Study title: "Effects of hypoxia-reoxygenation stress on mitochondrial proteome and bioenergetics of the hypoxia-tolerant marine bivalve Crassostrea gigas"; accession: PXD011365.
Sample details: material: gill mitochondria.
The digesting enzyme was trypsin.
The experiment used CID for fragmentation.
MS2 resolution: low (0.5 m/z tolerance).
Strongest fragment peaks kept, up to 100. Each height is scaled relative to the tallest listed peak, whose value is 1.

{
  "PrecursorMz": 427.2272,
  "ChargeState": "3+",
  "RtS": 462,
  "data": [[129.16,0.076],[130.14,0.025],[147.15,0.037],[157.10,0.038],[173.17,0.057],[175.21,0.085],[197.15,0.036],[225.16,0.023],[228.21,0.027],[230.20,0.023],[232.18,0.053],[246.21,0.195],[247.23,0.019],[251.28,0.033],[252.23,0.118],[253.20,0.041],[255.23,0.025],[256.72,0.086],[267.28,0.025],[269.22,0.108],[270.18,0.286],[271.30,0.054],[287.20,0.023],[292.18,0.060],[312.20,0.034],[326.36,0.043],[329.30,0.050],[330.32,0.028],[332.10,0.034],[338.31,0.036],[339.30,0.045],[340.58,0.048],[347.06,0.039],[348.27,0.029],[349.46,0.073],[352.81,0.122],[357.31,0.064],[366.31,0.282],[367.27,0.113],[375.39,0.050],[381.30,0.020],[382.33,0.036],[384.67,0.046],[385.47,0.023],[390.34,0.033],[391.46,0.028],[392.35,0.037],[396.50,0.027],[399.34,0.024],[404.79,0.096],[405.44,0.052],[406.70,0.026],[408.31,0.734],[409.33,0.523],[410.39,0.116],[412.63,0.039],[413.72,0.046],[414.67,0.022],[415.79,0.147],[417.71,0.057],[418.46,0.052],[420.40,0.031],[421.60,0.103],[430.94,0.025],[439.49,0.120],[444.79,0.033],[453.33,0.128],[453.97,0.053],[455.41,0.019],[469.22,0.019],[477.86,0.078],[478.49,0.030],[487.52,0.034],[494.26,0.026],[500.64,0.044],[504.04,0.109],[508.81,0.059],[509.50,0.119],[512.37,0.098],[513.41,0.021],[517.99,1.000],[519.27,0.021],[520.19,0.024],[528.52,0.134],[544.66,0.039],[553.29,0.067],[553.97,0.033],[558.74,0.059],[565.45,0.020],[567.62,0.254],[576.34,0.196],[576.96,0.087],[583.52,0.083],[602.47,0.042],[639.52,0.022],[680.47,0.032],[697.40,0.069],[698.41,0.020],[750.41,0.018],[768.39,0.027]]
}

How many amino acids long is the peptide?
It contains 11 residues.

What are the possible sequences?
(pyro)-QLTKENAHEVK [0.99]

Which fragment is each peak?
m/z 517.99: b9²⁺
m/z 567.62: b10²⁺
m/z 246.21: y2
m/z 528.52: y9²⁺
m/z 453.33: b8²⁺
m/z 352.81: y9³⁺
m/z 421.60: prec-H2O³⁺
m/z 512.37: y4
m/z 404.79: y7-H2O²⁺
m/z 256.72: y4²⁺
m/z 583.52: y5 or b5
m/z 147.15: y1
m/z 768.39: b7
m/z 225.16: b2
m/z 513.41: y4+i

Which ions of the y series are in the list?
y1, y2, y4 and y9.

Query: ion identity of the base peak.
The ion b9²⁺ gives the peak at m/z 517.99; it corresponds to the first 9 residues (QLTKENAHE), charge 2+.